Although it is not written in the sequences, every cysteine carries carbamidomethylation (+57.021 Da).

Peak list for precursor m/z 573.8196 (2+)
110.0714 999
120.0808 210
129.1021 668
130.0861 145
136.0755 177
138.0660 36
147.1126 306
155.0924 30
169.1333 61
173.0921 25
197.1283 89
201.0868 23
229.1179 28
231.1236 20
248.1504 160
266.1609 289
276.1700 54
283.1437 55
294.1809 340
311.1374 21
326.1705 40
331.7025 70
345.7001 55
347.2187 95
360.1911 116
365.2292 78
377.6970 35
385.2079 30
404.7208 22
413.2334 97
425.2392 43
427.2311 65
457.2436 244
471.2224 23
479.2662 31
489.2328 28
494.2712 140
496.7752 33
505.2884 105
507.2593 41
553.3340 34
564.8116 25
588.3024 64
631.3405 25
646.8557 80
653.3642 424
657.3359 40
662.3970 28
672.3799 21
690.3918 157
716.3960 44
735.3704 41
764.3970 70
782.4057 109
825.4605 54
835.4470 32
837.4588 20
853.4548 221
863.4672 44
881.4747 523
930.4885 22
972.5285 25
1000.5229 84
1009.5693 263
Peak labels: 147.11 -> y1+ +K, 294.18 -> y2+ +F, 457.24 -> y3+ +Y, 653.36 -> y5+ +PV, 782.41 -> y6+ +E, 881.47 -> y7+ +V, 1009.57 -> y8+ +K, 505.29 -> y8++, 266.16 -> b2+ +HK, 365.23 -> b3+ +V, 494.27 -> b4+ +E, 690.39 -> b6+ +PV, 345.70 -> b6++, 853.45 -> b7+ +Y, 427.23 -> b7++, 1000.52 -> b8+ +F, 129.10 -> y1-H2O+, 130.09 -> y1-NH3+, 276.17 -> y2-H2O+, 764.40 -> y6-H2O+, 863.47 -> y7-H2O+, 496.78 -> y8-NH3++, 248.15 -> b2-H2O+, 347.22 -> b3-H2O+, 672.38 -> b6-H2O+, 835.45 -> b7-H2O+, 662.40 -> a6+, 825.46 -> a7+, 972.53 -> a8+, 564.81 -> precursor-H2O++, 169.13 -> internal PV-CO, 197.13 -> internal PV, 229.12 -> internal VE, 283.14 -> internal YF-CO, 311.14 -> internal YF, 326.17 -> internal VEP, 360.19 -> internal PVY, 425.24 -> internal VEPV, 489.23 -> internal EPVY, 507.26 -> internal PVYF, 110.07 -> H immonium, 120.08 -> F immonium, 136.08 -> Y immonium
Possible peptides:
1. HKVEPVYFK | 0.99
Modifications: none
Formula: C56H83N13O13
Calculated monoisotopic mass: 1145.6233 Da
Precursor error: +1.1 ppm
Share of listed intensity explained: 89%
Bonds covered: 7 of 8
Protein's organism: Homo sapiens
Neutral mass: 1145.625 Da
Order not shown by the fragments: P5-V6

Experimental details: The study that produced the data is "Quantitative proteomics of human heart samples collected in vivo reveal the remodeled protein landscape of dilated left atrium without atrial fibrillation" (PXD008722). The analysed material came from Homo sapiens. Recorded for this sample: material: right atrium biopsy; clinical group: mitral valve regurgitation; fraction: 12. enzyme=trypsin. Note that the data were acquired on Q Exactive with HCD fragmentation.